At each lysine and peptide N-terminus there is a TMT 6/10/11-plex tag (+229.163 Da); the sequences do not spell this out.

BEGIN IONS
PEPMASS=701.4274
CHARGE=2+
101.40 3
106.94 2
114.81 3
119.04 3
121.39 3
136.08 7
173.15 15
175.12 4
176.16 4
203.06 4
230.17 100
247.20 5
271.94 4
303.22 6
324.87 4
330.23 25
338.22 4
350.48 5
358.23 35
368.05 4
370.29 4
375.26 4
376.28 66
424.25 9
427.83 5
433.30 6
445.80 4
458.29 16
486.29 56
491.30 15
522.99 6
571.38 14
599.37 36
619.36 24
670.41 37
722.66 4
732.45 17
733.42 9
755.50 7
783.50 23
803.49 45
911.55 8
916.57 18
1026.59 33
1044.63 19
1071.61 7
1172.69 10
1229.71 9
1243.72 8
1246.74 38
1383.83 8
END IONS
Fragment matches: y(1) at 376.28; y(2) at 491.30; y(3) at 619.36; y(4) at 732.45; y(5) at 803.49; y(6) at 916.57; y(7) at 1044.63; b(1) at 358.23; b(2) at 486.29; b(3) at 599.37; b(4) at 670.41; b(5) at 783.50; b(6) at 911.55; b(7) at 1026.59; a(1) at 330.23; a(2) at 458.29; a(3) at 571.38; a(5) at 755.50; whole tag at 230.17
Sequence: QQIALQDK
Estimated probability: 99%
Mods: only the fixed ones
Theoretical neutral mass: 1400.8393 Da
Backbone bonds with an ion: 7 of 7
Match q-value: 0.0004
Protein match: UV radiation resistance associated (UVRAG, A0A8C0SW64)
Stretches of unproven order: none

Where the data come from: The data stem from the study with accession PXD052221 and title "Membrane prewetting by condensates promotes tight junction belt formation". The sample is from Canis lupus familiaris. Experimental condition: strain: MDCK-II. The peptides come from proteins digested with trypsin. The data come from Orbitrap Fusion Lumos.